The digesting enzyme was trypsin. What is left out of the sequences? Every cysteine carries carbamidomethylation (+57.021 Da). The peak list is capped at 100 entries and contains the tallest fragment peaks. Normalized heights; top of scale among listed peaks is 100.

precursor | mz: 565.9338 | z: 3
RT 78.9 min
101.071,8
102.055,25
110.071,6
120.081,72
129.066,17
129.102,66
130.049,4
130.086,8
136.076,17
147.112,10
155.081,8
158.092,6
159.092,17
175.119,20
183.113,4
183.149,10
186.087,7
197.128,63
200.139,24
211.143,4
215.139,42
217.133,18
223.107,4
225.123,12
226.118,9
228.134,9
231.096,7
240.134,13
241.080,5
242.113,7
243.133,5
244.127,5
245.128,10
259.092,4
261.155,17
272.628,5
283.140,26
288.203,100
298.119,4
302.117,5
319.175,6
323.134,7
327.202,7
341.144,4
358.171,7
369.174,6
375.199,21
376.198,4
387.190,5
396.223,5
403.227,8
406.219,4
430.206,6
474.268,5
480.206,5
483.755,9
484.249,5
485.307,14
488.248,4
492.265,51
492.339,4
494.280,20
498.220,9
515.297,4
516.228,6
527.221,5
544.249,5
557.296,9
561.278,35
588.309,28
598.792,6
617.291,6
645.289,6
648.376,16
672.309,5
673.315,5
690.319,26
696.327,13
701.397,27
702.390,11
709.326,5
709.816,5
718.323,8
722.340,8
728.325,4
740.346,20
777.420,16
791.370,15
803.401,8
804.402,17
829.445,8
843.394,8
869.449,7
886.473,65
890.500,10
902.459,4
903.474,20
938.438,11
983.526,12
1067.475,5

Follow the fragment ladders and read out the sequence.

Neutral precursor mass: 1694.780 Da, from m/z 565.9338 at charge 3+.

Reading the y ions from the C-terminus, with water plus a proton (19.018) as the start:
y1 147.112: +128.094 = K
y2 261.155: +114.043 = N
y3 375.199: +114.044 = N
y4 561.278: +186.079 = W
y5 690.319: +129.041 = E
y6 791.370: +101.051 = T
y7 938.438: +147.068 = F
y8 1067.475: +129.037 = E
From the last y ion to the whole peptide (MH+): 628.31 = a gap (residues unknown)

What the steps support is <gap 628.31>EFTEWNNK; they leave the rest open.

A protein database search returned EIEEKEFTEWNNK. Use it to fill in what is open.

628.31 = EIEEK (calculated 628.307)
Its calculated mass is 1694.779 Da, and the precursor gives 1694.780.

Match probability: 0.99
What each peak is:
- a1, 102.055
- F immonium, 120.081
- y1-H2O, 129.102
- y1-NH3, 130.086
- y1, 147.112
- W immonium, 159.092
- a2, 215.139
- b2-H2O, 225.123
- b2, 243.133
- y2-NH3, 244.127
- y2, 261.155
- y4-NH3 2+, 272.628
- y3-NH3, 358.171
- int EEK-H2O, 369.174
- y3, 375.199
- int EEK, 387.190
- int EEKE, 516.228
- y4-NH3, 544.249
- y4, 561.278
- y5-H2O, 672.309
- y5, 690.319
- b11-NH3 2+, 709.816
- b11 2+, 718.323
- b6-H2O, 740.346
- y6, 791.370
- y7, 938.438
- y8, 1067.475
Likely also present: FPGQLNADLR, 2+, precursor 565.80. Ions: y1 175.119, b2 245.128, y2 288.203, y3 403.227, b4 430.206, y4 474.268, y5 588.309, y6 701.397, b8 843.394, y8 886.473, y9 983.526